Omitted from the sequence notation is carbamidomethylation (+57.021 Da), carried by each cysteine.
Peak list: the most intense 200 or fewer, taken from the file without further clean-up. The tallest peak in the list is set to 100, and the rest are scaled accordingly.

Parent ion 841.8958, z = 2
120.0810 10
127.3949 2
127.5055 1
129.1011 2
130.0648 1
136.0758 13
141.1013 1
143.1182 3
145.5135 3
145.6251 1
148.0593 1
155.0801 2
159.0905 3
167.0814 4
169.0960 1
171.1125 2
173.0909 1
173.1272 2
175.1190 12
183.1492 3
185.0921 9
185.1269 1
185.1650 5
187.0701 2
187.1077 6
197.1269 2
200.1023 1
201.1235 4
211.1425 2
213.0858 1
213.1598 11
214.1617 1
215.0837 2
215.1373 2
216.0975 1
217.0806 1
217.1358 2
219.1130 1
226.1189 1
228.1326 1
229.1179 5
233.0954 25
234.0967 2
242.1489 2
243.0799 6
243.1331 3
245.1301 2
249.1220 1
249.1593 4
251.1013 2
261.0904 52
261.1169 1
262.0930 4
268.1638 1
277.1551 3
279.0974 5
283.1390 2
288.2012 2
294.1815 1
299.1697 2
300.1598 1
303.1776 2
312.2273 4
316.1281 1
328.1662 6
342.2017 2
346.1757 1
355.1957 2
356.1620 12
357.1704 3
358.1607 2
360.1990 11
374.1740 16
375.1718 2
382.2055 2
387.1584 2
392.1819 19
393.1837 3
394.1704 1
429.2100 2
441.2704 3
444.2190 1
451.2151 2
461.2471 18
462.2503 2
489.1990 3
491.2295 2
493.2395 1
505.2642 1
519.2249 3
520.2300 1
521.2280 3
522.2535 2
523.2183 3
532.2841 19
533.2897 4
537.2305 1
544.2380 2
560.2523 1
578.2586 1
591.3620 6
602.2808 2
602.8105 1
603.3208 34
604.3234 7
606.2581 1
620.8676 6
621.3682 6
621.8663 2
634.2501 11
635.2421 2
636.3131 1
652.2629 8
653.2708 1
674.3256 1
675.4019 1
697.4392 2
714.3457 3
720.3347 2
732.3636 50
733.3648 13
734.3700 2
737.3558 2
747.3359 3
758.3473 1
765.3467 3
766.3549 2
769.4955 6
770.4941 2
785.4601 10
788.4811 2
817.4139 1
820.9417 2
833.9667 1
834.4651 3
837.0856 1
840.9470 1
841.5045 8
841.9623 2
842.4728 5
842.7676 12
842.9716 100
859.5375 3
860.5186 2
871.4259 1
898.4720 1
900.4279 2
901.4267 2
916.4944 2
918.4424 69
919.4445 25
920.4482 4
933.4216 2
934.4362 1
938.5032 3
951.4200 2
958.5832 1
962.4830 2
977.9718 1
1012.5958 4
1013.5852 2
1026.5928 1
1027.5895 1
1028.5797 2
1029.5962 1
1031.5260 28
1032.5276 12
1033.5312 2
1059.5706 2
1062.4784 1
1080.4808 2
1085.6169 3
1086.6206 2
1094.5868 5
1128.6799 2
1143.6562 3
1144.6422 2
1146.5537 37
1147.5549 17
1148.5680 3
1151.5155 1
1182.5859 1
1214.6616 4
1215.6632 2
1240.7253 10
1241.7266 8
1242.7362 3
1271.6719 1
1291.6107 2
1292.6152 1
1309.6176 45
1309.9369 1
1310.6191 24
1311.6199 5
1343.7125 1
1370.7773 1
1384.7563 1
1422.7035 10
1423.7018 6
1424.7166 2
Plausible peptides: {"EMIYDLWEAATGQR": "almost certain, 99%"}
Molecular formula: C74H111N19O24S
Bonds covered: 12 of 13
Measured neutral mass: 1681.777 Da
Order taken from the database: E1-M2
Annotation: y1 175.1190, y2 303.1776, y3 360.1990, y4 461.2471, y5 532.2841, y6 603.3208, y7 732.3636, y8 918.4424, y9 1031.5260, y10 1146.5537, y11 1309.6176, y12 1422.7035, b2 261.0904, b3 374.1740, b5 652.2629, b6 765.3467, b7 951.4200, b8 1080.4808, b9 1151.5155, y4-NH3 444.2190, y8-H2O 900.4279, y8-NH3²⁺ 451.2151, y11-H2O 1291.6107, b2-H2O 243.0799, b3-H2O 356.1620, b4-H2O 519.2249, b5-H2O 634.2501, b6-H2O 747.3359, b7-H2O 933.4216, a2 233.0954, a3 346.1757, a6 737.3558, int(AT-H2O) 155.0801, int(AT) 173.0909, int(DL-CO) 201.1235, int(MI-CO) 217.1358, int(DL) 229.1179, int(MI) 245.1301, int(IY-CO) 249.1593, int(YD-CO) 251.1013, int(IY) 277.1551, int(YD) 279.0974, int(WE) 316.1281, int(IYD) 392.1819, int(LWE) 429.2100, int(IYDL) 505.2642, int(MIYD) 523.2183, int(DLWE) 544.2380, int(YDLW) 578.2586, imm(Y) 136.0758, imm(W) 159.0905, a2 isotope 234.0967, b2 isotope 262.0930, int(IYD) isotope 393.1837, y4 isotope 462.2503, b4-H2O isotope 520.2300, y5 isotope 533.2897, y6 isotope 604.3234, b5 isotope 653.2708, y7 isotope 733.3648, y7 2nd isotope 734.3700, b6 isotope 766.3549, y8-H2O isotope 901.4267, y8 isotope 919.4445, y8 2nd isotope 920.4482, y9 isotope 1032.5276, y9 2nd isotope 1033.5312, y10 isotope 1147.5549, y10 2nd isotope 1148.5680, y11-H2O isotope 1292.6152, y11 isotope 1310.6191, y11 2nd isotope 1311.6199, y12 isotope 1423.7018, y12 2nd isotope 1424.7166

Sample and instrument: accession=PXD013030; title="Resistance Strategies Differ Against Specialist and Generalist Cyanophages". Proteins extracted in 2% SDC with sonication, reduced, alkylated and digested twice with trypsin, desalted on C18 tips; label-free reverse-phase nanoLC (180 min gradient) on a Q Exactive Plus, positive mode, top-10 HCD. Sample details: organism: Synechococcus; treatment: cyanophage infection. The protease here was trypsin. Dissociation method: HCD.